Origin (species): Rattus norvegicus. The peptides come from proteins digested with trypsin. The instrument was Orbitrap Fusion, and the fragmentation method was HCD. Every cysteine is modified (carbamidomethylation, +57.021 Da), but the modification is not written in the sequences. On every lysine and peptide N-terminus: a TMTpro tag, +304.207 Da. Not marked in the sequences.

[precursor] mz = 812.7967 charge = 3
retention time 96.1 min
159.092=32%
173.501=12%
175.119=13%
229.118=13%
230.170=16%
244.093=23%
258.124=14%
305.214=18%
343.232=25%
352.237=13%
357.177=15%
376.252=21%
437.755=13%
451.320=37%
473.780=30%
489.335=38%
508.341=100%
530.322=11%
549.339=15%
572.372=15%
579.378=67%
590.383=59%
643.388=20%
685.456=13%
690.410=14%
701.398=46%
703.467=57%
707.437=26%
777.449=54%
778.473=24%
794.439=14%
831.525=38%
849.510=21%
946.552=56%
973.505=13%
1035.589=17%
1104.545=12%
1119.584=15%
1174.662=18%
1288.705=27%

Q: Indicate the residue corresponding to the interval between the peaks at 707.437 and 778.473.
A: The spacing of 71.036 matches alanine (A), whose residue mass is 71.037.

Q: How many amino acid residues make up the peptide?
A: Residue count: 17.

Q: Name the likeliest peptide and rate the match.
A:
1. ALTLQDLDNIWAAQAGK (99%)

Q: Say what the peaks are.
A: 159.092 W immonium, 229.118 int. DL, 244.093 int. QD, 258.124 int. WA, 305.214 whole tag, 357.177 int. LQD, 376.252 b(1), 451.320 y(1), 489.335 b(2), 508.341 y(2), 572.372 b(3)-H2O, 579.378 y(3), 590.383 b(3), 685.456 b(4)-H2O, 690.410 y(4)-NH3, 703.467 b(4), 707.437 y(4), 778.473 y(5), 831.525 b(5), 849.510 y(6), 946.552 b(6), 1035.589 y(7), 1174.662 b(8), 1288.705 b(9)